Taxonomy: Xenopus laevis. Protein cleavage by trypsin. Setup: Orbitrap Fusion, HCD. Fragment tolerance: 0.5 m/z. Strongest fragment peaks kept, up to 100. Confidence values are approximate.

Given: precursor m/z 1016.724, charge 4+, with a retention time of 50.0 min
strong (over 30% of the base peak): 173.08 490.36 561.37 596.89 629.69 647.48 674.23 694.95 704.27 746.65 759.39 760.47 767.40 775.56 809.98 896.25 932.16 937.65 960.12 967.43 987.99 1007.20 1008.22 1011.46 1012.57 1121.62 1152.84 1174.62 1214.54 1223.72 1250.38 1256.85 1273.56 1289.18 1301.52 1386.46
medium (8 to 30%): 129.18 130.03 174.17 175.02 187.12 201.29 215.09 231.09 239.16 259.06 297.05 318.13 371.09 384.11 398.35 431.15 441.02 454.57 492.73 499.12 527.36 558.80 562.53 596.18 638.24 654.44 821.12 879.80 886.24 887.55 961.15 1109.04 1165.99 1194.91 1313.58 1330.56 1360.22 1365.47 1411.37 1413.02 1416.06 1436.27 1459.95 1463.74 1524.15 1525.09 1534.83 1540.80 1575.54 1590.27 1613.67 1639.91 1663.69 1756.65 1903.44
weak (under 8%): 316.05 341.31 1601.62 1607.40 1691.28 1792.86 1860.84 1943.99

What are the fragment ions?
490.36: y4 | 561.37: y5 +A | 674.23: y6 +L | 767.40: y14^2 | 1109.04: y19^2 | 1194.91: y21^2 +GD | 1223.72: y22^2 +G | 1386.46: y25^2 +LLV | 1540.80: y28^2 +HAT | 201.29: b2 +SL | 759.39: b7 | 492.73: b9^2 +PQ | 1121.62: b10 +H | 596.89: b11^2 +A | 647.48: b12^2 +T | 704.27: b13^2 +L | 760.47: b14^2 +L | 809.98: b15^2 +V | 1008.22: b19^2 | 1524.15: b28^2 | 129.18: y1-18 | 1601.62: b15-17 | 1152.84: b22-98^2 | 1411.37: b27-98^2 | 1590.27: b30-98^2 | 173.08: a2 | 1174.62: b11-18 or y22-98^2 | 1459.95: b27^2 or y13-17 | 1012.57: p-18^4 | 562.53: y5+i

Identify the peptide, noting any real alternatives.
1. SLGEESRPQHATLLVGGDS(+79.97)EEEEGESDQTELLASQKK (0.90)

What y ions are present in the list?
y4, y5, y6, y14, y19, y21, y22, y25 and y28.